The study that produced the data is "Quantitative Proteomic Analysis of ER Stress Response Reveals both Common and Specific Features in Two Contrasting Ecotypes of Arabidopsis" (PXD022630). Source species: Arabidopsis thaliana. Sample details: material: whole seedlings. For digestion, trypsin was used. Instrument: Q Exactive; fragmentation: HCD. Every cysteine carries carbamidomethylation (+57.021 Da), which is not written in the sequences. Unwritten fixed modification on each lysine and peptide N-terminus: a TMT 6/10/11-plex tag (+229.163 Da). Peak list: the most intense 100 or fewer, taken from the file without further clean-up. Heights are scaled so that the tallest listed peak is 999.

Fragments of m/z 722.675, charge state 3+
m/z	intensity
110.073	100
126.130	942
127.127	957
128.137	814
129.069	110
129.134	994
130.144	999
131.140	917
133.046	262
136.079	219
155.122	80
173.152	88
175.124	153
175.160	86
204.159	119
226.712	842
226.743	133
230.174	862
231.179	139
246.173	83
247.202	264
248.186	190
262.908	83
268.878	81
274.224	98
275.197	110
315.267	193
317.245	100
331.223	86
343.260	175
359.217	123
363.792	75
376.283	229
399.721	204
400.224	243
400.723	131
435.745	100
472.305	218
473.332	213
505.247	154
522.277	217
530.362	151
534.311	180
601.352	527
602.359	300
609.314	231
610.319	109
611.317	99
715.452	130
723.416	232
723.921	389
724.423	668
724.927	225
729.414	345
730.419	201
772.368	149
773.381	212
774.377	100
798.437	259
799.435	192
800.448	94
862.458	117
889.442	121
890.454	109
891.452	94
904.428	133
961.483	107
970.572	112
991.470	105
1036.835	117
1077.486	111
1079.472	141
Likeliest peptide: ELEQCAESSMYSPSYR
Confidence: confident
Mods: only the fixed ones
Share of listed intensity explained: 57%
Bonds covered: 10 of 15
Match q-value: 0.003
Neutral mass: 2165.003 Da
Order not fixed by the main ion series: A6-E7, S8-M10, P13-Y15
What each peak is:
| m/z | ion |
|---|---|
| 126.13 | reporter |
| 127.13 | reporter |
| 128.14 | reporter |
| 129.13 | reporter |
| 130.14 | reporter |
| 131.14 | reporter |
| 133.05 | imm C(cam) |
| 136.08 | imm Y |
| 175.12 | y1 |
| 230.17 | tag ion |
| 231.18 | tag ion iso1 |
| 331.22 | a1 |
| 359.22 | b1 |
| 472.31 | b2 |
| 505.25 | y4-NH3 |
| 522.28 | y4 |
| 601.35 | b3 |
| 602.36 | b3 iso1 |
| 609.31 | y5 |
| 610.32 | y5 iso1 |
| 729.41 | b4 |
| 730.42 | b4 iso1 |
| 772.37 | y6 |
| 889.44 | b5 |
| 890.45 | b5 iso1 |
| 891.45 | b5 iso2 |
| 1077.49 | y9 |